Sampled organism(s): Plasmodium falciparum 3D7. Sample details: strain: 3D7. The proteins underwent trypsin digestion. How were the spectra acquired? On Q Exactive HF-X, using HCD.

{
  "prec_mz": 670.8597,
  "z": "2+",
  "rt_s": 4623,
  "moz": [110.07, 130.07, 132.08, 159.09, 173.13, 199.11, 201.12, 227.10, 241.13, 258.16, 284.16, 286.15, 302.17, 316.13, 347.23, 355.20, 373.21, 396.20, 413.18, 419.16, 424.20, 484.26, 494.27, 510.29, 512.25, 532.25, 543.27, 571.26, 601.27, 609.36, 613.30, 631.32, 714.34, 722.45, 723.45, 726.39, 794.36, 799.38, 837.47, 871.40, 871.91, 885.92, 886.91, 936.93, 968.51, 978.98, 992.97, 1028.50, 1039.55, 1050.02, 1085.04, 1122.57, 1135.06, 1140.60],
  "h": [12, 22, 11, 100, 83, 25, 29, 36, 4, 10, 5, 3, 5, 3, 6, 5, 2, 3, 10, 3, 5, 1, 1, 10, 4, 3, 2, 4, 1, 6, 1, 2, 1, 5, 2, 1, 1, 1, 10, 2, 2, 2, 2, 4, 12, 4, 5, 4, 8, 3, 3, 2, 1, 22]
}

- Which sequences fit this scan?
  TVTAMDIVYSLK (confidence 99%)

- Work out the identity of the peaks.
  173.13: a(2), 201.12: b(2), 1140.60: y(10), 968.51: y(8), 837.47: y(7), 510.29: y(4), 1039.55: y(9), 609.36: y(5), 347.23: y(3), 284.16: b(3)-H2O, 355.20: b(4)-H2O, 302.17: b(3), 722.45: y(6), 419.16: int. TAMD, 373.21: b(4), 601.27: b(6)-H2O, 714.34: b(7)-H2O

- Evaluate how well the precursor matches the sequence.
  Since the calculated m/z is 670.8601, the error works out to -0.7 ppm.

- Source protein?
  Histone H4 (PF3D7_1105000, Q8IIV2), residues 81 to 92.